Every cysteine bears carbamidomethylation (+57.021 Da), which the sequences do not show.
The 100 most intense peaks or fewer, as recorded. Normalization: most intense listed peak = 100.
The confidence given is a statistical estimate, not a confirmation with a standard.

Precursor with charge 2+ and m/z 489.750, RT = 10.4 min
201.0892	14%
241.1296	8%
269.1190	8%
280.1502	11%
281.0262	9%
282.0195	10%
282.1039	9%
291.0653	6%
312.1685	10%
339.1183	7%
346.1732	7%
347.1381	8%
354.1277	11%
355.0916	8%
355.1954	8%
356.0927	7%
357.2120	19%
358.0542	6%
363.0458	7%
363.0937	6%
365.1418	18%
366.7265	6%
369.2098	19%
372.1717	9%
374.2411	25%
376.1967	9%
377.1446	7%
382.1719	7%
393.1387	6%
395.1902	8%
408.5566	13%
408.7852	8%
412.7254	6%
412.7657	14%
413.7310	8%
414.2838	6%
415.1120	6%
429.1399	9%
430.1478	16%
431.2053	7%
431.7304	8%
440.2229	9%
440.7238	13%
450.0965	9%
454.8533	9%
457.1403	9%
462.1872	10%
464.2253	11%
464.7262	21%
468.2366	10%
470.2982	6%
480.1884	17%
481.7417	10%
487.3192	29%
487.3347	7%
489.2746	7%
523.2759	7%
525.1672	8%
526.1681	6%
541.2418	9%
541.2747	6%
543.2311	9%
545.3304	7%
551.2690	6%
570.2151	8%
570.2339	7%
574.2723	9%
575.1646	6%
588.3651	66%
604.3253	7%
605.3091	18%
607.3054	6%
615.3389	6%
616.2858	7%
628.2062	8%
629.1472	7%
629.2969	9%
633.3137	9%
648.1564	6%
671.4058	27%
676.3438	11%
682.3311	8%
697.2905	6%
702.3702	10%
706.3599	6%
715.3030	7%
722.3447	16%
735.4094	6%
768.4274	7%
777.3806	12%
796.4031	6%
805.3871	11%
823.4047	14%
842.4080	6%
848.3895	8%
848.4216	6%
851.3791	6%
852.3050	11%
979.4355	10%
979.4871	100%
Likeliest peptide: ENM(+15.99)TLQVK - 90%
Calculated monoisotopic mass: 977.4852 Da
Matched intensity: 17%
Cleavages seen: 4 of 7
From protein: DNA topoisomerase 2 (TOP2A, F1MDU7)
Protein positions: 379-386
Measured neutral mass: 977.485 Da
Stretches of unproven order: E1-N2, Q6-K8
Fragment matches:
374.2411 → y3
487.3192 → y4
588.3651 → y5
735.4094 → y6
357.2120 → y3-NH3
470.2982 → y4-NH3
671.4058 → y6-CH4SO
715.3030 → b6-H2O

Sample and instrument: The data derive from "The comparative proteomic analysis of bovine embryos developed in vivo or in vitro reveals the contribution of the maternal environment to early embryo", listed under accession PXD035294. Organism: Bos taurus. Experimental condition: material: pool of 4 embryos; time: blastocyst. Digest: trypsin. The peptides were measured on timsTOF.